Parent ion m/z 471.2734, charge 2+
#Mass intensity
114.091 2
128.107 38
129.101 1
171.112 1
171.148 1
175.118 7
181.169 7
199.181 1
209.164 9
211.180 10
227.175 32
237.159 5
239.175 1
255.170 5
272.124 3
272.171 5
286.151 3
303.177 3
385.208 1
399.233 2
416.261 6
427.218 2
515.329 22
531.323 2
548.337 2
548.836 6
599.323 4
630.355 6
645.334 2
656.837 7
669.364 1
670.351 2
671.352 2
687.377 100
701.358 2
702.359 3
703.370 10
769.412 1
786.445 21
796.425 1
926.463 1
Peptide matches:
#1 (ac)-LVGDVIQR (fair, 80%)
Precursor neutral mass: 940.532 Da
Identified fragments: 687.377 y6 | 128.107 a1 | 227.175 a2 | 515.329 y4 | 786.445 y7 | 175.118 y1 | 630.355 y5 | 416.261 y3 | 255.170 b2 | 237.159 b2-H2O | 286.151 y2-NH3 | 303.177 y2 | 272.124 VGD internal | 399.233 y3-NH3 | 427.218 b4 | 670.351 y6-NH3 | 385.208 GDVI internal | 669.364 y6-H2O | 769.412 y7-NH3

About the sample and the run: The sample analysed here came from Homo sapiens. Sample details: strain: HEK293T; material: cells; treatment: bait: NME4. The digestion used trypsin. Instrument used: Q Exactive HF. Fragmentation used: HCD.